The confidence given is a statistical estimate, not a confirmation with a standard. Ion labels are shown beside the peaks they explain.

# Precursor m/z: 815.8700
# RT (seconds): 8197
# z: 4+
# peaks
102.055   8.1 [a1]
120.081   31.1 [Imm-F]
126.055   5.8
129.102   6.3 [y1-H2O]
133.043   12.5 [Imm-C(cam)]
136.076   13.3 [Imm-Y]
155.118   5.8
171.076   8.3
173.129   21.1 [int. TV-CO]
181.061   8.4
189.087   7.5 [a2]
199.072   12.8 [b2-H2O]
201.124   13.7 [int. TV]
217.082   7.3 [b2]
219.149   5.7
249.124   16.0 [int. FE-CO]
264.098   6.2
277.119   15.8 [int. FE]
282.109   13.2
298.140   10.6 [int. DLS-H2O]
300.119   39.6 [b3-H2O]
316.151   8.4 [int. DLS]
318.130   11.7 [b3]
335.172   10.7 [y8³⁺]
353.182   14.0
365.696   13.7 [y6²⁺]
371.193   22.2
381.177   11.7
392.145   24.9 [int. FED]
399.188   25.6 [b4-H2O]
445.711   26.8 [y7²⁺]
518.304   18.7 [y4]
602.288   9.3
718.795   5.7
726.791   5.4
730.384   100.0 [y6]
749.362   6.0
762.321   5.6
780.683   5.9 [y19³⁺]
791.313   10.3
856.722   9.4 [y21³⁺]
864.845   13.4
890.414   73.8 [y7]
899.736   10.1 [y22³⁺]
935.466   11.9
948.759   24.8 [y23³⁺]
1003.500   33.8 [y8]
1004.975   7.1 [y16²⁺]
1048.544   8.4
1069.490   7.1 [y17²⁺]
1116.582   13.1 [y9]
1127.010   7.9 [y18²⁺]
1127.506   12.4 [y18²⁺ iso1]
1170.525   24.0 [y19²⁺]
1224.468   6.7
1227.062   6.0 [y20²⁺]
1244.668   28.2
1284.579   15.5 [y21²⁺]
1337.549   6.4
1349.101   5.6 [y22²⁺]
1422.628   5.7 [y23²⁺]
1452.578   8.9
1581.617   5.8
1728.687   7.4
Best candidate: ESTVFEDLSDEAERDEYELLC[Carbamidomethyl]PDNTRK
Conf.: confident, 99%
Modifications: carbamidomethylation on C21 | Elemental formula: C136H210N36O55S | Precursor error: +1.4 ppm | Matched intensity: 75% | Cleavages seen: 15 of 26 | Protein match: Lactotransferrin (LTF, P02788) | Taxon: Homo sapiens | Observed mass: 3259.451 Da

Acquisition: Origin (species): Homo sapiens. Conditions of this sample: material: stimulated saliva; extract: LysC and trypsin digest; method: nano-LC C18 reversed phase, Q Exactive HF, top12 DDA HCD. The sample was digested using trypsin. Frag. method: HCD.